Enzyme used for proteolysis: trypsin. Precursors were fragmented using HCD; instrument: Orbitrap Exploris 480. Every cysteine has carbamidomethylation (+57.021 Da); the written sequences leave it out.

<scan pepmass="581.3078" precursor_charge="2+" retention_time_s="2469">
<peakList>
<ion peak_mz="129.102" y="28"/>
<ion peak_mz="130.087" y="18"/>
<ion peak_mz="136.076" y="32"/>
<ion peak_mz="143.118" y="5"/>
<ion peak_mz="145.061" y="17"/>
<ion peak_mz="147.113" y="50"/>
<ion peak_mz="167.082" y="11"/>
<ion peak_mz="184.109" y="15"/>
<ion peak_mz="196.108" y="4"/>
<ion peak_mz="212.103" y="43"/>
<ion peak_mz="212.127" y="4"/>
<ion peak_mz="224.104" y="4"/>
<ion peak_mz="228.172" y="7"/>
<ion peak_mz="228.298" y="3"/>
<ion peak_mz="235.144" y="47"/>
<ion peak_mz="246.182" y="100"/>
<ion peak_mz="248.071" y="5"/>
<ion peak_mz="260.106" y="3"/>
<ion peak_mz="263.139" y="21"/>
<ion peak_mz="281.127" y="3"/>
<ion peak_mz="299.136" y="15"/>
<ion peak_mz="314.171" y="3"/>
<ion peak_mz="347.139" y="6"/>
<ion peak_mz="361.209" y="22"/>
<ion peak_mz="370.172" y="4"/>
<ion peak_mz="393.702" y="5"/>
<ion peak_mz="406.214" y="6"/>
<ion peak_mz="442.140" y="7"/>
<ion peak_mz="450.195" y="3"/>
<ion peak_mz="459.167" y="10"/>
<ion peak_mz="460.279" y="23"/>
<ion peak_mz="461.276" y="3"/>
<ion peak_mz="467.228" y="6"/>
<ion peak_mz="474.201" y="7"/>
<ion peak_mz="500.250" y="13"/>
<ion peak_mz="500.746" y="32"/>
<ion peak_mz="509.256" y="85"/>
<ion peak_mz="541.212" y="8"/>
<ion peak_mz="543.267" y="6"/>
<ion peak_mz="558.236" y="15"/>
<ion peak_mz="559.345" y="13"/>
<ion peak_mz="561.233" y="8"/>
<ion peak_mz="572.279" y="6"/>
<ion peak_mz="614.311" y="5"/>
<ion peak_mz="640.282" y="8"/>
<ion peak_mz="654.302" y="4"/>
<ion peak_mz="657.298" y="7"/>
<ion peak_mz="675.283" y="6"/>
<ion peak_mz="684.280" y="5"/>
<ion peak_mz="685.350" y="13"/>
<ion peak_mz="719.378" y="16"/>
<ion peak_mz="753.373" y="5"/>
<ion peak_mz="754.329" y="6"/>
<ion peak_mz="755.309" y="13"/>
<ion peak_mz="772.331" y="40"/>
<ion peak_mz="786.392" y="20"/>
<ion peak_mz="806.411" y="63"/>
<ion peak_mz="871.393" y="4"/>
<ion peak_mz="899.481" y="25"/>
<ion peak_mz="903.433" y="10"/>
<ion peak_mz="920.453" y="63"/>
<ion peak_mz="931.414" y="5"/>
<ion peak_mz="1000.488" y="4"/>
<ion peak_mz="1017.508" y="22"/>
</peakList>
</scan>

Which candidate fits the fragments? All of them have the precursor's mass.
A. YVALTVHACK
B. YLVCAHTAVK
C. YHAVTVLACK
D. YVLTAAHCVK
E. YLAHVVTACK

YVLTAAHCVK (D).

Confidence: 0.99
Annotation:
129.102: y(1)-H2O
130.087: y(1)-NH3
136.076: immonium Y
147.113: y(1)
228.172: y(2)-H2O
235.144: a(2)
246.182: y(2)
263.139: b(2)
393.702: y(7)++
406.214: y(3)
543.267: y(4)
614.311: y(5)
685.350: y(6)
786.392: y(7)
899.481: y(8)